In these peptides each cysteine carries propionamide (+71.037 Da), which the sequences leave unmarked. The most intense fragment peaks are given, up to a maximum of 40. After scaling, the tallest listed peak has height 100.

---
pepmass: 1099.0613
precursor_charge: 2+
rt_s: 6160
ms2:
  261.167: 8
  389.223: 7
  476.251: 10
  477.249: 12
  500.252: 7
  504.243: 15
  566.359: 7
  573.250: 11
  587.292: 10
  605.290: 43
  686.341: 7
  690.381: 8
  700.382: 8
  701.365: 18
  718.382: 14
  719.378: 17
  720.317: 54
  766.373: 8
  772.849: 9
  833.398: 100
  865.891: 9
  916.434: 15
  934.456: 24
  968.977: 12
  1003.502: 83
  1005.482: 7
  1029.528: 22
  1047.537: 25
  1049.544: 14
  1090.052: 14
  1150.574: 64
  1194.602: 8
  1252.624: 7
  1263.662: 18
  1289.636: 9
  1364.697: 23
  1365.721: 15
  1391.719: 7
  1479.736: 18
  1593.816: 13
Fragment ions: 389.223: b3, 476.251: y4, 504.243: b4, 587.292: b5-H2O, 605.290: b5, 690.381: a6, 718.382: b6, 720.317: y6, 833.398: b7, 916.434: b8-H2O, 934.456: b8, 968.977: y17 2+, 1003.502: y9, 1029.528: b9-H2O, 1047.537: b9, 1090.052: precursor-H2O 2+, 1150.574: y10, 1194.602: b10, 1263.662: y11, 1364.697: b12, 1479.736: y13
Suggested sequence: FLQDTLDTLFGILDENSQK
Estimated probability: 99%
Alternative assignments: none in contention
PTMs: none
Formula: C98H153N23O34
Error: +5.9 ppm
Share of listed intensity explained: 75%
Cleavages seen: 12 of 18
From protein: Dedicator of cytokinesis protein 4 (DOCK4, Q8N1I0)
Organism: Homo sapiens
Measured neutral mass: 2196.108 Da

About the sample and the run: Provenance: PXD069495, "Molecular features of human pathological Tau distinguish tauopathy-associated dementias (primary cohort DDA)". Source organism: Homo sapiens. Sample conditions: material: cerebral cortex; clinical group: chronic traumatic encephalopathy; extract: sarkosyl-insoluble fraction. Proteins were proteolysed with trypsin. Instrument = timsTOF Pro.